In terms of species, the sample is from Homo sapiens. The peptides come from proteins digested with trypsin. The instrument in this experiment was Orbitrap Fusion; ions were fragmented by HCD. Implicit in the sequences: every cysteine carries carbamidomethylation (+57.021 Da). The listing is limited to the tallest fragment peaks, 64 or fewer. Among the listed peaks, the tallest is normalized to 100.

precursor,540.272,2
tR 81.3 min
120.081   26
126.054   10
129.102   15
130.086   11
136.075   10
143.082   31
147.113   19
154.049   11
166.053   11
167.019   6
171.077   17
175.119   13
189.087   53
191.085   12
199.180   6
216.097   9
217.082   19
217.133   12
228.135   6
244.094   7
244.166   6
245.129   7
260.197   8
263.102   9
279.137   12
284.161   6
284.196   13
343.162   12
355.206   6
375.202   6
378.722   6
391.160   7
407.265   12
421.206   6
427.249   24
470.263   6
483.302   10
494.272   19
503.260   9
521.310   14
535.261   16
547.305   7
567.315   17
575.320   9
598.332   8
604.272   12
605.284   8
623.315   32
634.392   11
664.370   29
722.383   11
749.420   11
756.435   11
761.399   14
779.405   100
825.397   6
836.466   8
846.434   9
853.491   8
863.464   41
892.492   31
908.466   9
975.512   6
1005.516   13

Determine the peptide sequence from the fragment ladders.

The precursor at m/z 540.272, charge 2+, has a neutral mass of 1078.529 Da.

y series | from C-terminus | start H2O + H+ (19.018):
y1 147.113: +128.095 = K
y2 260.197: +113.084 = L/I
y3 407.265: +147.068 = F
y4 521.310: +114.045 = N
y5 634.392: +113.082 = L/I
y6 749.420: +115.028 = D
y7 863.464: +114.044 = N
The gap from the last y ion to the whole peptide (MH+) is 216.07, which corresponds to a gap, perhaps D + T, or E + S

These steps get as far as {216.07}NDLNFLK, leaving the gaps open. Any L could be I.

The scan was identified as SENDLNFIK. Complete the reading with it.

SE weighs 216.075, for the gap of 216.07.
Whole peptide: calculated 1078.529 Da, measured 1078.529.

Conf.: confident, 99%
Assigned peaks:
m/z 189.087: a(2)
m/z 863.464: y(7)
m/z 120.081: immonium F
m/z 147.113: y(1)
m/z 217.082: b(2)
m/z 129.102: y(1)-H2O
m/z 521.310: y(4)
m/z 343.162: int. NDL
m/z 407.265: y(3)
m/z 749.420: y(6)
m/z 634.392: y(5)
m/z 130.086: y(1)-NH3
m/z 846.434: y(7)-NH3
m/z 260.197: y(2)
m/z 375.202: int. LNF